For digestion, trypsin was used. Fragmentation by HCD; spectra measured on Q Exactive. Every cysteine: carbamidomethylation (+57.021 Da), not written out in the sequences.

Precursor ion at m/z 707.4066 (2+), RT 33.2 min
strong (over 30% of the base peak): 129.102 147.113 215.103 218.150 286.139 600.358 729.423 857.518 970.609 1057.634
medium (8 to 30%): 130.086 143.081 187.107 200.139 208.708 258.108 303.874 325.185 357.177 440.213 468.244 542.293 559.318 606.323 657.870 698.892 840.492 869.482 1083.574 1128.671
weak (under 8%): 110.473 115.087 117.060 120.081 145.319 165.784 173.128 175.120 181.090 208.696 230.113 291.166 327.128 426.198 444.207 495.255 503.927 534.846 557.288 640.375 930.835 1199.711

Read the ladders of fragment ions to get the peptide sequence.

For precursor m/z 707.4066 and charge 2+: neutral mass 1412.799 Da.

Reading from the C-terminal end, the y series starts at water plus a proton (19.018):
y1 147.113: +128.095 = K
y2 218.150: +71.037 = A
y ion 559.318: +341.168 = an open gap
y ion 729.423: +170.105 = maybe A + V, or G + L/I; order not shown
y ion 857.518: +128.095 = K
y ion 970.609: +113.091 = L/I
y ion 1057.634: +87.025 = S
y ion 1128.671: +71.037 = A
y ion 1199.711: +71.040 = A
The last y ion falls 214.09 short of MH+, which corresponds to maybe D + V; order not shown

b-ion series, N-terminus onward, starting at 1.007 (a proton):
b2 215.103: +214.096 = maybe D + V; order not shown
b3 286.139: +71.036 = A
b4 357.177: +71.038 = A
b5 444.207: +87.030 = S
b6 557.288: +113.081 = L/I
b ion 1083.574: +526.286 = an open gap
Remaining mass between the last b ion and MH+ - H2O: 312.22 = maybe R + R

From b 1083.574, y 559.318 and the neutral mass: 228.08 = maybe M + P, or N + N; order not shown
From b 1083.574, y 218.150 and the neutral mass: 113.09 = L/I

These singly charged ions give only part of the sequence: (214.096 Da)AASLK(170.105 Da)(228.08 Da)LAK. Mass does not tell L from I, so L stands for either.

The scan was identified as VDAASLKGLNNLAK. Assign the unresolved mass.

Gap 214.096 -> VD (214.095)
Gap 170.105 -> GL (170.106)
Gap 228.08 -> NN (228.086)
Its calculated mass is 1412.799 Da, and the precursor gives 1412.799.

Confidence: 99%
Assignments: 729.423 is y(7), 857.518 is y(8), 286.139 is b(3), 129.102 is y(1)-H2O, 215.103 is b(2), 218.150 is y(2), 1057.634 is y(10), 147.113 is y(1), 600.358 is y(12) 2+, 970.609 is y(9), 130.086 is y(1)-NH3, 258.108 is DAA internal, 657.870 is y(13) 2+, 187.107 is a(2), 1083.574 is b(11), 840.492 is y(8)-NH3, 200.139 is y(2)-H2O, 698.892 is p-NH3 2+, 357.177 is b(4), 542.293 is b(11) 2+, 143.081 is AA internal, 1128.671 is y(11), 559.318 is y(5), 426.198 is b(5)-H2O, 115.087 is AA-CO internal, 1199.711 is y(12), 444.207 is b(5), 230.113 is AAS internal, 557.288 is b(6)